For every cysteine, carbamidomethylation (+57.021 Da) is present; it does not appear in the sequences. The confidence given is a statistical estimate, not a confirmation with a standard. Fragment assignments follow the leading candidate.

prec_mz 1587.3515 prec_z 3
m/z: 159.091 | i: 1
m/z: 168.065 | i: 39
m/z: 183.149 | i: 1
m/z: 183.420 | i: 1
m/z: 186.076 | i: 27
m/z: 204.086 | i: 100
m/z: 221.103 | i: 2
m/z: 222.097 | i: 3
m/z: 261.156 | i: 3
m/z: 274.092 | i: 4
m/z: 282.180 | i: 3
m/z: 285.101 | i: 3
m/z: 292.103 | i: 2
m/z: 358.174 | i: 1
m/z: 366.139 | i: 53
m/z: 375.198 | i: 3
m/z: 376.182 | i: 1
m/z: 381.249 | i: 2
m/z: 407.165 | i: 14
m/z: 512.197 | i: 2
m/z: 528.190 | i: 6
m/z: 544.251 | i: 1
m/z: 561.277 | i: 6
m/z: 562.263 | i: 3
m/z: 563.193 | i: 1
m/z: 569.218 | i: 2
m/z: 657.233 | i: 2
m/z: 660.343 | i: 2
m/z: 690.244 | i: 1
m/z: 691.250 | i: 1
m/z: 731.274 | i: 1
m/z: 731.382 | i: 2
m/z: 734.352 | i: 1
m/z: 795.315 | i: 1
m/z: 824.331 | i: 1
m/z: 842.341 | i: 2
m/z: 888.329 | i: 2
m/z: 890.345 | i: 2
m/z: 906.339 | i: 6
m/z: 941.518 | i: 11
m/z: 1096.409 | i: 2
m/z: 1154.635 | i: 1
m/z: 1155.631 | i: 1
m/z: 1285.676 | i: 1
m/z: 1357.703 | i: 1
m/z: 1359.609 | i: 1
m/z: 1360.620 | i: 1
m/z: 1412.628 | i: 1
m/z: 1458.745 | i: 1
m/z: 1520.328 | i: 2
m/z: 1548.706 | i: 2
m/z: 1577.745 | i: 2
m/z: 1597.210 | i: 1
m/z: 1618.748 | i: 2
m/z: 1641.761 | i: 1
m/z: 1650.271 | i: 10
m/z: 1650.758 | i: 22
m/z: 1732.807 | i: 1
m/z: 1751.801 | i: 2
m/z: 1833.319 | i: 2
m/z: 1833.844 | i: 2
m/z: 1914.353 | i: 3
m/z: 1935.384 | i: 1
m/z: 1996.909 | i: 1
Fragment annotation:
  261.156 y3
  375.198 y4
  561.277 y5
  660.343 y6
  731.382 y7
  941.518 y9
  1154.635 y11
  1285.676 y12
  285.101 b2
  563.193 b4
  691.250 b5
  906.339 b7
  358.174 y4-NH3
  544.251 y5-NH3
  221.103 b2-CH4SO
  842.341 b7-CH4SO
  888.329 b7-H2O
  168.065 HexNAc-2H2O
  186.076 HexNAc-H2O
  204.086 HexNAc
  366.139 HexHexNAc
  528.190 Hex2HexNAc
  1548.706 Y0^2+
  1650.271 Y1^2+
  1751.801 Y2^2+
  282.180 int(PIA)
  381.249 int(VPIA)
  734.352 int(PPYYNV)
  159.091 W immonium
  1155.631 y11 isotope
Putative peptide: M(ox)HYDQSQPPYYNVTAMNVPIAVWNGGK plus an N-glycan near 1664 Da; its composition is open
Reliability: 90%
Measured neutral mass: 4759.033 Da

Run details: The digest was prepared with trypsin. Peptides were fragmented with HCD.